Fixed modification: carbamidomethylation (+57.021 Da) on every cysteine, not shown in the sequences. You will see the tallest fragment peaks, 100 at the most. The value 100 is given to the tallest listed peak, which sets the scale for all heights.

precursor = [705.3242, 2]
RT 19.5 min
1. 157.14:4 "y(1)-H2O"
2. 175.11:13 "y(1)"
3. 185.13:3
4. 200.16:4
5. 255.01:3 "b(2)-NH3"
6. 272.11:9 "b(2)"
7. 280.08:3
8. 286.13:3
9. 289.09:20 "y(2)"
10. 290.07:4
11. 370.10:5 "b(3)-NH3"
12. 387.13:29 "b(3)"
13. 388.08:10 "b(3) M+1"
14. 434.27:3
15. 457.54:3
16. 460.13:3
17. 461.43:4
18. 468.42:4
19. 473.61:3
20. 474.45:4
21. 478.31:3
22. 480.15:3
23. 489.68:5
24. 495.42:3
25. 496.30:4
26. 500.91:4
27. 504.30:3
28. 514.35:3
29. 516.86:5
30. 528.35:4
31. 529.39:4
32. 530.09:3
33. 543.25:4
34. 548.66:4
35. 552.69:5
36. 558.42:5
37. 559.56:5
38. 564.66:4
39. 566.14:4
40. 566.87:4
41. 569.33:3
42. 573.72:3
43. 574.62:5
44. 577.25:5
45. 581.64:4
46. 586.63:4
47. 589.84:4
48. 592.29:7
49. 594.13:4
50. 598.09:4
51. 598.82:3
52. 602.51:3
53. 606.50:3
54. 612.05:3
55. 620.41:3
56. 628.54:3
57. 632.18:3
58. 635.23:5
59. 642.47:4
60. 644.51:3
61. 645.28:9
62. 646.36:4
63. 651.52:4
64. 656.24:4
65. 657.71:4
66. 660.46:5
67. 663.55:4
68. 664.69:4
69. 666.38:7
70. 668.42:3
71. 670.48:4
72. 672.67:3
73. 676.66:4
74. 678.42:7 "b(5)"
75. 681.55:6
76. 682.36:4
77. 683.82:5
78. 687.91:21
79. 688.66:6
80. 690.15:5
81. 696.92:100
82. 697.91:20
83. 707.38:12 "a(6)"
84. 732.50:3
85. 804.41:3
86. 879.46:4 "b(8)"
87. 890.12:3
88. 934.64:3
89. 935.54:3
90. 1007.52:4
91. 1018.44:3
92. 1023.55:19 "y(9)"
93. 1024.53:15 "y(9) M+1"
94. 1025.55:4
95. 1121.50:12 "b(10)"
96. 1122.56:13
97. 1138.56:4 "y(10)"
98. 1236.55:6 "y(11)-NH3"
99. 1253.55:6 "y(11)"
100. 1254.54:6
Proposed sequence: RDDQYGGSLENR [0.99]
Mods: none | Explained intensity: 27% | Backbone bonds with an ion: 7 of 11 | Residues whose order the peaks leave open: Q4-Y5, G6-S8, L9-E10

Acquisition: Sample species: Methylorubrum extorquens PA1. Conditions of this sample: strain: PA1; material: bacterial cells. Peptides were generated by digestion with trypsin. Acquired on Orbitrap Fusion with HCD. MS2 resolution: low (0.5 m/z tolerance).